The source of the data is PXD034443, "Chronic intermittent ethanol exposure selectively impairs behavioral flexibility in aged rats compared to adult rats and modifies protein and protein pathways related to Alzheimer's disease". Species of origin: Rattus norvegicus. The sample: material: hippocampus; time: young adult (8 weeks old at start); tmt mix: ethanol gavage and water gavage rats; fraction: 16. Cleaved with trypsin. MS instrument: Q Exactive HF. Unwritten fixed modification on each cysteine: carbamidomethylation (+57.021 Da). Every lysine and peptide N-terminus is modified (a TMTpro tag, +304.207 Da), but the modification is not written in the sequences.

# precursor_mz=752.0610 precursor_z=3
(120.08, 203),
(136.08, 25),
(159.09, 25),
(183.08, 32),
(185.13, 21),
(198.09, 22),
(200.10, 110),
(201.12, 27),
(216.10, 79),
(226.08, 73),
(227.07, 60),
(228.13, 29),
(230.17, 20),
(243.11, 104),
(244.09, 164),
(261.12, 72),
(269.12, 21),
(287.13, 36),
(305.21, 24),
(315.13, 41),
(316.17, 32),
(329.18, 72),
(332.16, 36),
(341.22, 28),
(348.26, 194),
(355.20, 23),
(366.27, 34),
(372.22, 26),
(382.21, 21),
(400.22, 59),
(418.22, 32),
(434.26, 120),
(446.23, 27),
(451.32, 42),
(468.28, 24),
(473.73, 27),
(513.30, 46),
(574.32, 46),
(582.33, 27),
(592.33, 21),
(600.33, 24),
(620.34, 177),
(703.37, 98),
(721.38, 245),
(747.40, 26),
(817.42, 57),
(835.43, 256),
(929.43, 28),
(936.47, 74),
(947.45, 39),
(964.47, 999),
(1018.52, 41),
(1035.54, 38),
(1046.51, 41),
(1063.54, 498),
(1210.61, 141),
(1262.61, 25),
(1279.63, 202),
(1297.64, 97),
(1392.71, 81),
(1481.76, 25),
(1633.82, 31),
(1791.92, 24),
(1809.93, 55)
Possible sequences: {"EWTNEVFSLATNLLAQN": 0.99}
Modifications: only the fixed ones; Molecular formula: C95[13C]7H157N23[15N]2O32; Error: +0.4 ppm; Intensity explained: 82%; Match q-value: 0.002; Protein match: 1-phosphatidylinositol 4,5-bisphosphate phosphodiesterase beta-1 (Plcb1, P10687); Taxon: Rattus norvegicus
Fragment matches:
120.08,imm(F)
159.09,imm(W)
185.13,int LA
198.09,int TN-H2O
200.10,int AQ
201.12,int SL
216.10,int TN
228.13,int NL
243.11,y2-H2O
244.09,y2-NH3
261.12,y2
269.12,int ATN-H2O
287.13,int ATN
305.21,tag ion
315.13,y3-NH3
329.18,int TNL
332.16,y3
341.22,int NLL
400.22,int LATN
434.26,b1
620.34,b2
703.37,b3-H2O
721.38,b3
817.42,b4-H2O
835.43,b4
936.47,a5
947.45,b5-NH3
964.47,b5
1035.54,a6
1046.51,b6-NH3
1063.54,b6
1210.61,b7
1279.63,b8-H2O
1297.64,b8
1392.71,b9-H2O
1481.76,b10
1791.92,b13-H2O
1809.93,b13